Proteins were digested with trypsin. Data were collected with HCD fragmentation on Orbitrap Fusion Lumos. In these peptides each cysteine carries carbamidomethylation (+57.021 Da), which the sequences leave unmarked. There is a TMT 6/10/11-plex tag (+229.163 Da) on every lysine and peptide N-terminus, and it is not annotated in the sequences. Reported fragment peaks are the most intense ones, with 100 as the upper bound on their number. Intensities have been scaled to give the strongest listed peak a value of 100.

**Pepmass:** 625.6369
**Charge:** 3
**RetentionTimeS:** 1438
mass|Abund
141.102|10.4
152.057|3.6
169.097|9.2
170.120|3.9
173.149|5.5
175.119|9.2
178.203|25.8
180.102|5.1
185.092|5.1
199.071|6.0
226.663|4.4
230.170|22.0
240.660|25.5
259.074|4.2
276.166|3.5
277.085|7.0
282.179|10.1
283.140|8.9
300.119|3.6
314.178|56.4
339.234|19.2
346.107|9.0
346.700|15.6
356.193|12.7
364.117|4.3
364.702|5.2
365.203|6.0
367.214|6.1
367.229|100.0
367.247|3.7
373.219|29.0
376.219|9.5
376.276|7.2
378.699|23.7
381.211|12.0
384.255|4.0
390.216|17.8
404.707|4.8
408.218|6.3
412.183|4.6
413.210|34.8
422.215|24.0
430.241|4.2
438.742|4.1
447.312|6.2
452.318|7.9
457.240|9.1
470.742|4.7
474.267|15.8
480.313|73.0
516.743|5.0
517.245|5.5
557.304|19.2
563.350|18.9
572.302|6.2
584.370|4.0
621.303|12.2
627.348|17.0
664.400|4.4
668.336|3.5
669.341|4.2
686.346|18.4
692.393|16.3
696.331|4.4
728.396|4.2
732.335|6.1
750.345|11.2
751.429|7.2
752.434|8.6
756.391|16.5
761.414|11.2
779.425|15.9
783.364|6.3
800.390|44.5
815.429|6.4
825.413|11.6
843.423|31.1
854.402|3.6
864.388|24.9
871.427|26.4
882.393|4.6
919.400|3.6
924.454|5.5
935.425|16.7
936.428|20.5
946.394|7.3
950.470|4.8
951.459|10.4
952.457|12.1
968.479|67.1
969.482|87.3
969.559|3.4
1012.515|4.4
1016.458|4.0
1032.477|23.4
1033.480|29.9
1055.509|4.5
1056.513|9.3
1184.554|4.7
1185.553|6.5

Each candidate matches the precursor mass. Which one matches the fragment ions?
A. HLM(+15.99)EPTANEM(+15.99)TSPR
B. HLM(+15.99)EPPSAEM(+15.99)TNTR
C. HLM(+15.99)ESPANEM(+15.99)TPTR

C; HLM(+15.99)ESPANEM(+15.99)TPTR. Count of matched b and y ions: 8 for A, 10 for B and 20 for C.

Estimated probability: 99%
Marked peaks:
int PA-CO: 141.102
int PA: 169.097
y_1: 175.119
int SP: 185.092
whole tag: 230.170
b_2++: 240.660
int M(+15.99)E-H2O: 259.074
y_2: 276.166
int M(+15.99)E: 277.085
int PAN: 283.140
b_3++: 314.178
a_1: 339.234
int M(+15.99)ES-H2O: 346.107
y_3-NH3: 356.193
int M(+15.99)ES: 364.117
b_1: 367.229
y_3: 373.219
b_4++: 378.699
int PANE: 412.183
b_5-H2O++: 413.210
b_5++: 422.215
a_2: 452.318
y_4-NH3: 457.240
b_6++: 470.742
y_4: 474.267
b_2: 480.313
y_9++: 516.743
y_9++ isotope: 517.245
y_5-CH4SO: 557.304
b_3-CH4SO: 563.350
y_5: 621.303
b_3: 627.348
y_6-CH4SO: 686.346
b_4-CH4SO: 692.393
a_4: 728.396
y_6-H2O: 732.335
y_6: 750.345
b_4: 756.391
b_5-CH4SO: 779.425
y_7-CH4SO: 800.390
a_5: 815.429
b_5-H2O: 825.413
b_5: 843.423
y_7: 864.388
y_8-CH4SO: 871.427
y_8: 935.425
y_9-CH4SO: 968.479
y_9: 1032.477
y_9 isotope: 1033.480
y_10-CH4SO: 1055.509
y_11-CH4SO: 1184.554
y_11-CH4SO isotope: 1185.553